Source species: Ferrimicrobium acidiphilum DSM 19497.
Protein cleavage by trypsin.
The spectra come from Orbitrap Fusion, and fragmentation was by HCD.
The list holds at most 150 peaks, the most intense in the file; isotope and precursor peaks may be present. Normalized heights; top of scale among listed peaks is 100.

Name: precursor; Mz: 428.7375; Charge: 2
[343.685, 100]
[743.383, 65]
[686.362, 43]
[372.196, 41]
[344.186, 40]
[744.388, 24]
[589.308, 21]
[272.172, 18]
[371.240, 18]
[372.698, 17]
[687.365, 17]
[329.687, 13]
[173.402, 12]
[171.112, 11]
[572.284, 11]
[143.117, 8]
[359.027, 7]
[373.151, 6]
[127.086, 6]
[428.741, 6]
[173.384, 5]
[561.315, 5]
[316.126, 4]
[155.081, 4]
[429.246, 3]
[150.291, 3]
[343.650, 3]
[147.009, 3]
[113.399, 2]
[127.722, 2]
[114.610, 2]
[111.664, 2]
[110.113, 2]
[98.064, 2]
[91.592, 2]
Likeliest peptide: LGPW(+31.99)VPR
P(correct): 90%
Chemical formula: C40H61N11O10; Mass error: +0.2 ppm; Bonds covered: 5 of 6; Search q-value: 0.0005; Order not shown by the fragments: P6-R7
Interpreted peaks: [(127.086, "int. GP-CO"), (143.117, "a2"), (155.081, "int. GP"), (171.112, "b2"), (272.172, "y2"), (316.126, "int. PW(+31.99)"), (343.685, "y5(2+)"), (344.186, "y5(2+) isotope"), (371.240, "y3"), (372.196, "y6(2+)"), (372.698, "y6(2+) isotope"), (373.151, "int. GPW(+31.99)"), (428.741, "precursor(2+)"), (429.246, "precursor(2+) isotope"), (572.284, "y4-NH3"), (589.308, "y4"), (686.362, "y5"), (687.365, "y5 isotope"), (743.383, "y6"), (744.388, "y6 isotope")]